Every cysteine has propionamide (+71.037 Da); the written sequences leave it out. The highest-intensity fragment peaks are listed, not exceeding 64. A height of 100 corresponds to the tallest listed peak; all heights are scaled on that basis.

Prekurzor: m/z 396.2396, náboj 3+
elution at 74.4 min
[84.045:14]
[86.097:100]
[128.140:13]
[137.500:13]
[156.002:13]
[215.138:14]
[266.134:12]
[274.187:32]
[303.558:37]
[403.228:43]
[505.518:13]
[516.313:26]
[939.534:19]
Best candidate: LTTLELLEVR
Probability correct: 0.90
Also possible: -
Mods: none | Calculated mass: 1185.6969 Da | Organism: Bos taurus
Peaks accounted for: 84.045 is immonium E-18 | 86.097 is immonium L/I | 215.138 is b2 | 274.187 is y2 | 403.228 is y3 | 516.313 is y4

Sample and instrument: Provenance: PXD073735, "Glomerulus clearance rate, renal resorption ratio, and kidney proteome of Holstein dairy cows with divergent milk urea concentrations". The sample derives from Bos taurus. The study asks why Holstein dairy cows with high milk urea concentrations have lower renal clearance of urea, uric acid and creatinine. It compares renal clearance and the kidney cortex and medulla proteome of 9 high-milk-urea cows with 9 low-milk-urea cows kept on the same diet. The sample: strain: German Holstein; material: kidney cortex and medulla; medium: total mixed ration, 15% crude protein. Protease: trypsin. Recorded on Q Exactive HF.